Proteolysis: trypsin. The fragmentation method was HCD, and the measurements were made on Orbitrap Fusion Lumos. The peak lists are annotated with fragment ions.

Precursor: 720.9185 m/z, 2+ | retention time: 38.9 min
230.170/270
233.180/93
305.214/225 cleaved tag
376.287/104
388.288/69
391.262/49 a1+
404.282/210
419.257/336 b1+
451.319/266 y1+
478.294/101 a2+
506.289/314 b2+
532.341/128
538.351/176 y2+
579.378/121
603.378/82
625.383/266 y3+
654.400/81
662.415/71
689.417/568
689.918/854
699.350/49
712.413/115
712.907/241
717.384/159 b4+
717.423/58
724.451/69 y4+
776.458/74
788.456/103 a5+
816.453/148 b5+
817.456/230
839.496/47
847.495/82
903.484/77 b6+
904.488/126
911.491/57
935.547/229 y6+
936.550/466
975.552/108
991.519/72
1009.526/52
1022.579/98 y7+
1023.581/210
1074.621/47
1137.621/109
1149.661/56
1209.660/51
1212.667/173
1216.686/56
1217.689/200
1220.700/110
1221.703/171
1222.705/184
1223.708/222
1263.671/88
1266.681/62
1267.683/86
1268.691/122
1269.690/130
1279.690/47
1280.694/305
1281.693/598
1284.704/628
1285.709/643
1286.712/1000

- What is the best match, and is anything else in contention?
  [TMTpro]-NSPNVSSK[TMTpro] - confident

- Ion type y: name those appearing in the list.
  y1, y2, y3, y4, y6 and y7.

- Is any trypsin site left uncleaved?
  Zero.

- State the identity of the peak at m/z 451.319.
  m/z 451.319 represents y1+, namely the last residue (K), charge 1+.